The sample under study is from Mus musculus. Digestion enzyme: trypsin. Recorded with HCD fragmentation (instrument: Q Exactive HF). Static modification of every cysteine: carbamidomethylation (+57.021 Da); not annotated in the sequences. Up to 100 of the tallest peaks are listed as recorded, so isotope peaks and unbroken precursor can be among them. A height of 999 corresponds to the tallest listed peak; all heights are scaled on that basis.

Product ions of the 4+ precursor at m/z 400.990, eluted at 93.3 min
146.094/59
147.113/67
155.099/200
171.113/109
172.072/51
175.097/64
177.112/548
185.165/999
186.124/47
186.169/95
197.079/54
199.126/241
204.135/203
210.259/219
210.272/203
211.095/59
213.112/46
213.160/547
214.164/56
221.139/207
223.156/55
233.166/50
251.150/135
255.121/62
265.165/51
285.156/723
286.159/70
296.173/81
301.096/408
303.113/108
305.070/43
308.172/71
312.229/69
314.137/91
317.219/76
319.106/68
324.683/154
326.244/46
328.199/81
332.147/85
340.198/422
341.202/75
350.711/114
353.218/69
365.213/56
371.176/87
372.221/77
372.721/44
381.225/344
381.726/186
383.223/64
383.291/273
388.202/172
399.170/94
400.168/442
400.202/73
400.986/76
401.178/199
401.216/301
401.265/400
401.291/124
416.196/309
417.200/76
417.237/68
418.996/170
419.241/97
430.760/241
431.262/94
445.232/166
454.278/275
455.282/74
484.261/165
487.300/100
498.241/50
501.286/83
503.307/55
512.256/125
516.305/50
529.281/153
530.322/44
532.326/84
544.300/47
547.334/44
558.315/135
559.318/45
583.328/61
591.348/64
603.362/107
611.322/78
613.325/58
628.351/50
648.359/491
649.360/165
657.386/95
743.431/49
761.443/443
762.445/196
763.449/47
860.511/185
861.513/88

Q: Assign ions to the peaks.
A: {"147.113": "y1", "204.135": "y2", "317.219": "y3", "454.278": "y4", "296.173": "y5(2+)", "648.359": "y6", "324.683": "y6(2+)", "761.443": "y7", "381.225": "y7(2+)", "860.511": "y8", "430.760": "y8(2+)", "487.300": "y9(2+)", "372.721": "y14(4+)", "171.113": "b2", "285.156": "b3", "416.196": "b4", "529.281": "b5", "628.351": "b6", "186.124": "y2-H2O", "399.170": "b4-NH3", "512.256": "b5-NH3", "611.322": "b6-NH3", "388.202": "a4", "501.286": "a5", "303.113": "internal GNM", "308.172": "internal LGH", "312.229": "internal VIV", "326.244": "internal IVI", "332.147": "internal GHH", "445.232": "internal LGHH", "286.159": "b3+i", "381.726": "y7(2+)+i", "417.200": "b4+i", "431.262": "y8(2+)+i", "455.282": "y4+i", "649.360": "y6+i", "762.445": "y7+i", "763.449": "y7+2i", "861.513": "y8+i"}

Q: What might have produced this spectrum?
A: LGNMIVIVLGHHLGK [near certain]